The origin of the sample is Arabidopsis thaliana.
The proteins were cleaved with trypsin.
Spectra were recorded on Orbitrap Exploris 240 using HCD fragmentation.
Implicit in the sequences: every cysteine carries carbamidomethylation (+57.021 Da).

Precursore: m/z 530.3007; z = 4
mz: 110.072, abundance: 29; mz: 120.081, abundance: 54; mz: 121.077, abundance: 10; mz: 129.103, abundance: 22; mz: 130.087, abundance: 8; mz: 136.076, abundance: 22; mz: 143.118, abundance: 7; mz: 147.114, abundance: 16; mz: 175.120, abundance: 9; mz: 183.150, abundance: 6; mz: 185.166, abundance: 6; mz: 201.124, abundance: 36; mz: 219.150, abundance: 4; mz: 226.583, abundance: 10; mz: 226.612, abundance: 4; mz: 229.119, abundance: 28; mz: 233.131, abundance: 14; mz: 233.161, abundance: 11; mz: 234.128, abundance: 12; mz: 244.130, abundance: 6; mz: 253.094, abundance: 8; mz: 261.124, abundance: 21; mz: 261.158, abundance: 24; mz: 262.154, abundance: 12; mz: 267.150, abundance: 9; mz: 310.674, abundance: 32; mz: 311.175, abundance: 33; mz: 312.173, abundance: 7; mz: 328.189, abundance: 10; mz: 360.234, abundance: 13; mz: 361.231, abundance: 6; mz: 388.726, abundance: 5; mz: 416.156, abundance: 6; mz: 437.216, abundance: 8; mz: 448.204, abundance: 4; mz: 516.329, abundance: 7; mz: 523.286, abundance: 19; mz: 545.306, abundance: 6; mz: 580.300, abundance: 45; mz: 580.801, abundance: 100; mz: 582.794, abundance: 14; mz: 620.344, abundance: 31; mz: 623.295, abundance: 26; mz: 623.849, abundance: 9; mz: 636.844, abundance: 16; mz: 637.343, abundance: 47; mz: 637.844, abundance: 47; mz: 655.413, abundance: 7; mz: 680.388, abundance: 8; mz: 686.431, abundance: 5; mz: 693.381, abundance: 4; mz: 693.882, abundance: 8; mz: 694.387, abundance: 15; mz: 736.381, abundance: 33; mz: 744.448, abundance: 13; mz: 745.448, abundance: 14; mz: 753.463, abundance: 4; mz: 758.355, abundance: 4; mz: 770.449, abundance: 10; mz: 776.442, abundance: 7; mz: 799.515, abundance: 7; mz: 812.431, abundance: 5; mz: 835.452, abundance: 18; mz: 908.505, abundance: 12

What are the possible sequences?
RLFVLDYHDLLLPYVNK
Match probability: 0.99
Other possibilities: nothing close

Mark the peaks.
147.114 -> y1, 261.158 -> y2, 523.286 -> y4, 620.344 -> y5, 310.674 -> y5++, 516.329 -> b4, 744.448 -> b6, 580.300 -> b9++, 636.844 -> b10++, 693.381 -> b11++, 129.103 -> y1-H2O, 130.087 -> y1-NH3, 244.130 -> y2-NH3, 736.381 -> y12-H2O++, 328.189 -> int VLD, 416.156 -> int DYH, 110.072 -> H immonium, 120.081 -> F immonium, 136.076 -> Y immonium

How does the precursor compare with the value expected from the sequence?
The theoretical m/z is 530.2991, which gives an error of +3.0 ppm.

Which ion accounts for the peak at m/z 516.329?
The identity of the m/z 516.329 peak is b4: the first 4 residues (RLFV), charge 1+.

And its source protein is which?
Lipoxygenase 2, chloroplastic (LOX2, P38418), residues 460 to 476; number of other genes with the same peptide: 4.

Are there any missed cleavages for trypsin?
1: after R1.